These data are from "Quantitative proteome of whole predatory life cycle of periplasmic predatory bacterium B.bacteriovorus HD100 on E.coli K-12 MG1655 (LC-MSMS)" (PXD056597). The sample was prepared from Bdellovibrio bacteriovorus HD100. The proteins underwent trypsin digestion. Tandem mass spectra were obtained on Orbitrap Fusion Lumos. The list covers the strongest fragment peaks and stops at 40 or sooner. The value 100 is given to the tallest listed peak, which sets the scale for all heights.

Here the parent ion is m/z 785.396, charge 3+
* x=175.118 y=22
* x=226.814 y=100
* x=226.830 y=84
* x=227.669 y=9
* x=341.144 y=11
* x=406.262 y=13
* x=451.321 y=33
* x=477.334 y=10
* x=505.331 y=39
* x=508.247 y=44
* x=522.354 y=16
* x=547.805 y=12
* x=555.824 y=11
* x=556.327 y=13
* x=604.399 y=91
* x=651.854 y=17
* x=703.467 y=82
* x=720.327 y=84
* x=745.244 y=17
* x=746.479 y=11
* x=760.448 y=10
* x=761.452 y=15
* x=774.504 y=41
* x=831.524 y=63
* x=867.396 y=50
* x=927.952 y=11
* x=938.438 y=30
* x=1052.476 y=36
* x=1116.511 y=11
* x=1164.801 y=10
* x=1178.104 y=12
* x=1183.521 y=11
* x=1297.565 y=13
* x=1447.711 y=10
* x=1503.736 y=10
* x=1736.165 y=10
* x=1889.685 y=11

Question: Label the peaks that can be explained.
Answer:
mz,ion
175.118,y(1) +R
508.247,y(4) +FAD
720.327,y(6) +PD
867.396,y(7) +F
938.438,y(8) +A
1052.476,y(9) +N
1183.521,y(10) +M
1297.565,y(11) +N
406.262,b(1) +[TMTpro]-T
505.331,b(2) +V
604.399,b(3) +V
703.467,b(4) +V
774.504,b(5) +A
831.524,b(6) +G
477.334,a(2)
341.144,int. PEN

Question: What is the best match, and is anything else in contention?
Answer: [TMTpro]-TVVVAGPENMNAFPDFADR (confidence 0.99)

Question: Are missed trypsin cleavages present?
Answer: No.

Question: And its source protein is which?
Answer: NADH dehydrogenase I chain G (nuoG, Q6MIR8), residues 372 to 390.

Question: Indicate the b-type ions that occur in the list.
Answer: b1, b2, b3, b4, b5 and b6.

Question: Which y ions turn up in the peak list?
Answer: y1, y4, y6, y7, y8, y9, y10 and y11.